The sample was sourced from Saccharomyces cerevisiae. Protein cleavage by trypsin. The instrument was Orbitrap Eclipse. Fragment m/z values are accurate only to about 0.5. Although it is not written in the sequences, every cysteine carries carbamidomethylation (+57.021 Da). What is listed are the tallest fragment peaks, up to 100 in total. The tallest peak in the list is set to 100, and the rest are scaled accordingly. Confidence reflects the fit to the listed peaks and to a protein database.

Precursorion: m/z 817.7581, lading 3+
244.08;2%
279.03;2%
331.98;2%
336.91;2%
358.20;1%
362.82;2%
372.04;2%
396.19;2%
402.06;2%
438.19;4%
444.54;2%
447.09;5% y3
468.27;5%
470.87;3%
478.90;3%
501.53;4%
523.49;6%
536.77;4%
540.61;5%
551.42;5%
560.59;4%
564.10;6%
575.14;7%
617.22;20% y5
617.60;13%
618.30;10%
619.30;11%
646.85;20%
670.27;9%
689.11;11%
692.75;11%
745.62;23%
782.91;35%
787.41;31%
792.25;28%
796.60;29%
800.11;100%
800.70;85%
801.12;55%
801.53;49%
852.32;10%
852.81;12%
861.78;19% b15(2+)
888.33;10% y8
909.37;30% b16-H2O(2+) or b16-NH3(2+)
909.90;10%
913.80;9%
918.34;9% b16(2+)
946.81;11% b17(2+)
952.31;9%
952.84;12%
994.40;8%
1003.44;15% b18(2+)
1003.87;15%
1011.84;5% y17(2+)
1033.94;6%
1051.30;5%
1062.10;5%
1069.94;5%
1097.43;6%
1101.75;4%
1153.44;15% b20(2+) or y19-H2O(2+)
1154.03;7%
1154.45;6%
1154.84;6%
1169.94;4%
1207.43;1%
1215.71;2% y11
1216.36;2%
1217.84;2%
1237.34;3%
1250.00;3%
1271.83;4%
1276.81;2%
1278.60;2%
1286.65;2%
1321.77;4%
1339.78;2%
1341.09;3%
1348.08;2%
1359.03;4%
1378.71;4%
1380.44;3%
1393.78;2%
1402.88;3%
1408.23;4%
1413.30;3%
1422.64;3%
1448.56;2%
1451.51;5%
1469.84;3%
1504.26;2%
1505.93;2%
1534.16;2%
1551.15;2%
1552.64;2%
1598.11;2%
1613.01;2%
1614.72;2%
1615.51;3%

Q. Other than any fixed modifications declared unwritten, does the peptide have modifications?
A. None.

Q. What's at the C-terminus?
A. Lysine (K).

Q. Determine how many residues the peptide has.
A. Peptide length = 21 residues.

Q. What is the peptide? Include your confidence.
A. AGWDIFGWFRDVLASLGLWNK
Estimated confidence: 95%

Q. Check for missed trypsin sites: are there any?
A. Missed cleavage count: 1; located after R10.